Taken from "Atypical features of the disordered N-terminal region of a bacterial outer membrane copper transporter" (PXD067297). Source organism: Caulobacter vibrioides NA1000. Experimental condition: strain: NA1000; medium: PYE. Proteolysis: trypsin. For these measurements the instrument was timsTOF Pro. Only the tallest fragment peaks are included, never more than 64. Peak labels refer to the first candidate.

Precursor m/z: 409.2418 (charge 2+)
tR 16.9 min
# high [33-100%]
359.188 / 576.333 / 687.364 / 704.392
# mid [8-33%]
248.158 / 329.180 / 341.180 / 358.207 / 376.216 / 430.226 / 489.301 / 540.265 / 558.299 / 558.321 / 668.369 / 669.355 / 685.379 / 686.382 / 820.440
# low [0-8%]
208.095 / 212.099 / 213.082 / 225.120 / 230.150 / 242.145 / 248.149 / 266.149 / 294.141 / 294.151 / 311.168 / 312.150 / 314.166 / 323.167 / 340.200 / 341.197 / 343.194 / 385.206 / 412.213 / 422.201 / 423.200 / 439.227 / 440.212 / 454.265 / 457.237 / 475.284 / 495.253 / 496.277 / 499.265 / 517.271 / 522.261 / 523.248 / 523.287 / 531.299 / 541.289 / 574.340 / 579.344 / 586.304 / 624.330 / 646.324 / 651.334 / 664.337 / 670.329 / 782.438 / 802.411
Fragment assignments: 248.16 = y2; 376.22 = y3; 489.30 = y4; 576.33 = y5; 704.39 = y6; 242.15 = b2; 329.18 = b3; 230.15 = y2-H2O; 358.21 = y3-H2O; 359.19 = y3-NH3; 558.32 = y5-H2O; 686.38 = y6-H2O; 687.36 = y6-NH3; 225.12 = b2-NH3; 311.17 = b3-H2O; 312.15 = b3-NH3; 343.19 = int. LQT; 430.23 = int. SLQT; 457.24 = int. QSLQ
Call: LQSLQTK - 95%
Elemental formula: C35H64N10O12
Calculated monoisotopic mass: 816.4705 Da
Precursor mass error: -1.8 ppm
Intensity explained: 68%
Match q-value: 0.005
Precursor neutral mass: 816.469 Da
Residues the ladder does not order: T6-K7